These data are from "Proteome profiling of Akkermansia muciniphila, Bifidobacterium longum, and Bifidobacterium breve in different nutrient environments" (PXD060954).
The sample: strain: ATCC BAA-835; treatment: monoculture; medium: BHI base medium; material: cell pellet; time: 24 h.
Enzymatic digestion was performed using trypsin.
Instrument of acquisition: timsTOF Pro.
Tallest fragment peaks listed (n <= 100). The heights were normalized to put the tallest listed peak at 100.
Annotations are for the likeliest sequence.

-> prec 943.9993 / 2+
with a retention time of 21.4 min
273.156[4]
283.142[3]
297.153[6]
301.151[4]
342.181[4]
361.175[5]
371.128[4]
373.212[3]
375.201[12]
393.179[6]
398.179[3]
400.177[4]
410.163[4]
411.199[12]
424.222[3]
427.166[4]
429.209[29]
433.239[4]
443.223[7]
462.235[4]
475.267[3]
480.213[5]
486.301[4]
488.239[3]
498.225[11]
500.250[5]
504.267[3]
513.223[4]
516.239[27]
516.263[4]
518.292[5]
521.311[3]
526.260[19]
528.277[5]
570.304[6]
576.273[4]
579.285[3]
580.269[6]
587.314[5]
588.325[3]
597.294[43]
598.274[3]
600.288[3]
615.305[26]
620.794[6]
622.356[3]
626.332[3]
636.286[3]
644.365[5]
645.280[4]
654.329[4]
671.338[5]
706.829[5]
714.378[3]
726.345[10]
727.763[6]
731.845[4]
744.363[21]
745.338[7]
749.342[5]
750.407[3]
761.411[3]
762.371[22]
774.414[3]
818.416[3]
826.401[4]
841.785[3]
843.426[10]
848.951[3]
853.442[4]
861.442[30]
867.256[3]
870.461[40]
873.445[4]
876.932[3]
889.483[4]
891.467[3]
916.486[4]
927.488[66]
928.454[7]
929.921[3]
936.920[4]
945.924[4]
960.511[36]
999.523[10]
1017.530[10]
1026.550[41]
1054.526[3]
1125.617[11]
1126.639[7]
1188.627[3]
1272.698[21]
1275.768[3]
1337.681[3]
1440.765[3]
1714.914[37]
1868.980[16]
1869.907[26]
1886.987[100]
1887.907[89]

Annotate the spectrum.
ion	m/z
a3	273.16
b3-18	283.14
b3	301.15
y3	375.20
b5-18	411.20
b5	429.21
internal-SVFV	433.24
b6-18	498.23
b6	516.24
a7	587.31
b7-18	597.29
b7-17	598.27
b7	615.31
y6	644.37
b8-18	744.36
b8-17	745.34
b8	762.37
b9-18	843.43
y17-18^2	848.95
y8-17	853.44
b9	861.44
y8	870.46
y9	927.49
b10	960.51
b11-18	999.52
b11	1017.53
y10	1026.55
y11	1125.62
y12	1272.70
y14-18	1440.77
y17	1714.91
precursor	1886.99

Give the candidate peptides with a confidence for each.
TAQGASVFVVGPEGVLEAR (99%)

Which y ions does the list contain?
y3, y6, y8, y9, y10, y11, y12 and y17.

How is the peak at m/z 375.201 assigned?
It is y3 at m/z 375.201: the last 3 residues (EAR), charge 1+.